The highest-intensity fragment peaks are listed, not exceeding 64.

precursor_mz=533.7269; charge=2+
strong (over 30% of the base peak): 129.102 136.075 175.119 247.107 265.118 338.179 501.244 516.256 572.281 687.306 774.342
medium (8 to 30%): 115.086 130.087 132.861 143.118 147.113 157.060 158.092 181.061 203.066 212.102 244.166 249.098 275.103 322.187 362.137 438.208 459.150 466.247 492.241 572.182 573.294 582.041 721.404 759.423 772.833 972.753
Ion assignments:
ion	m/z
y1	175.12
y2	338.18
y3	501.24
y4	572.28
y5	687.31
y6	774.34
y1-17	158.09
b2-18	275.10
b3-18	362.14
a2	265.12
int SD	203.07
Y immonium	136.08
Leading candidate: EYSDAYYR 0.99
Mods: none
Elemental formula: C48H63N11O17
Precursor error: -1.0 ppm
Intensity explained: 55%
Backbone bonds with an ion: 6 of 7
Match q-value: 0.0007
Protein's organism: Cupriavidus metallidurans
Order not shown by the fragments: E1-Y2

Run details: Taxonomy: Cupriavidus metallidurans CH34. Sample details: medium: Tris-buffered mineral salt medium with sodium gluconate. Peptides were generated by digestion with trypsin. Which instrument and fragmentation? Orbitrap Exploris 480 and HCD.